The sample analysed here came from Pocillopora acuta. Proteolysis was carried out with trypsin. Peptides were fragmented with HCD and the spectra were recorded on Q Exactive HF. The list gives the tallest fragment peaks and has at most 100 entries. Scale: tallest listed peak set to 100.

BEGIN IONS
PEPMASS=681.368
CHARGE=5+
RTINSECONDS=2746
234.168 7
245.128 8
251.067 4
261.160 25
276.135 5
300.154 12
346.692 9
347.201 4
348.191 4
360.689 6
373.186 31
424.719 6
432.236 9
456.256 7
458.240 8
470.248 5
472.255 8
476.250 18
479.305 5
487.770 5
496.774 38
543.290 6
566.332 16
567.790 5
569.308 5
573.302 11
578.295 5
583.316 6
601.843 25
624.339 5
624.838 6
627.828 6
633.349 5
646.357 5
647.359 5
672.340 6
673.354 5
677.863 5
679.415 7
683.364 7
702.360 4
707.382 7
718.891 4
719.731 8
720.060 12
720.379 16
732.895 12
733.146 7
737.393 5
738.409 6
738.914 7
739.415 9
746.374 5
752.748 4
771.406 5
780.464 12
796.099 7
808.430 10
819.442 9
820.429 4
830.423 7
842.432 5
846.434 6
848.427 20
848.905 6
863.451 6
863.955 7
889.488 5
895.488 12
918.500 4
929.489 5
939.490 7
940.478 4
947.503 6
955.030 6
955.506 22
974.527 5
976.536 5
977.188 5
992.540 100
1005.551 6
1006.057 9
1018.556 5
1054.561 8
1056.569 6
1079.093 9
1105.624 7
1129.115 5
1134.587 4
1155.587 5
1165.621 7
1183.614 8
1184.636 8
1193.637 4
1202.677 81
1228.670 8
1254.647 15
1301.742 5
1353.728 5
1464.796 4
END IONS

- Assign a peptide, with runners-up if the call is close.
  1. FLSQPFQVAEVFTGHDGKLVPLPDTISGFKK [0.99]

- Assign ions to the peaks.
  245.128 -> int. PF | 261.160 -> b2 | 276.135 -> int. FQ | 300.154 -> int. VAE | 348.191 -> b3 | 373.186 -> int. QPF | 458.240 -> b4-18 | 472.255 -> int. PFQV | 476.250 -> b4 | 479.305 -> y4 | 487.770 -> y9-18^2+ | 496.774 -> y9^2+ | 543.290 -> int. PFQVA | 566.332 -> y5 | 573.302 -> b5 | 601.843 -> y11^2+ | 679.415 -> y6 | 702.360 -> b6-18 | 719.731 -> y20^3+ | 720.060 -> y20^3+ M+1 | 720.379 -> b6 | 752.748 -> y21^3+ | 780.464 -> y7 | 819.442 -> y23^3+ | 820.429 -> a7 | 830.423 -> b7-18 | 848.427 -> b7 | 895.488 -> y8 | 929.489 -> b8-18 | 947.503 -> b8 | 955.030 -> y18^2+ | 974.527 -> y9-18 | 976.536 -> y27^3+ | 992.540 -> y9 | 1005.551 -> y19^2+ | 1006.057 -> y19^2+ M+1 | 1079.093 -> y20^2+ | 1105.624 -> y10 | 1184.636 -> y22-17^2+ | 1202.677 -> y11 | 1228.670 -> y23^2+ | 1254.647 -> b23^2+ | 1301.742 -> y12